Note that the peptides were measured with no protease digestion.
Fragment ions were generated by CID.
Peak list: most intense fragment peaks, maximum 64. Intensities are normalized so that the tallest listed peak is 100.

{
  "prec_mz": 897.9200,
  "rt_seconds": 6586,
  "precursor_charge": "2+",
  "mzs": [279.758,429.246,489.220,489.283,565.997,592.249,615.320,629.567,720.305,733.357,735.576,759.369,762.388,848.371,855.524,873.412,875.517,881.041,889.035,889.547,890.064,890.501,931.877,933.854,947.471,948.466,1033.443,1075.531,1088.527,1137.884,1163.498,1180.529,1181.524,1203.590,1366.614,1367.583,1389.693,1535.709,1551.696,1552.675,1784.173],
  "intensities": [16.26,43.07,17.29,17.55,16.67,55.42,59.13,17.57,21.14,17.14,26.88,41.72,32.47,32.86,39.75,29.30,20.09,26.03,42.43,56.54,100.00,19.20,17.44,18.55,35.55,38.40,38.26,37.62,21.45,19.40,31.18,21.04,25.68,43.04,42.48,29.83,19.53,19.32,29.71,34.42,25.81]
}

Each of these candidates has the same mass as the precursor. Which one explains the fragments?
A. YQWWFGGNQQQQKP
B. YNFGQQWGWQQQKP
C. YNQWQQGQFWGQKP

YNQWQQGQFWGQKP, candidate C.

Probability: 0.99
Identified fragments:
429.246	y4
592.249	b4
615.320	y5
720.305	b5
759.369	y12++
762.388	y6
848.371	b6
873.412	y7-NH3
947.471	y8
948.466	y8 isotope
1033.443	b8
1075.531	y9
1163.498	b9-NH3
1180.529	b9
1181.524	b9 isotope
1203.590	y10
1366.614	b10
1389.693	y11
1551.696	b12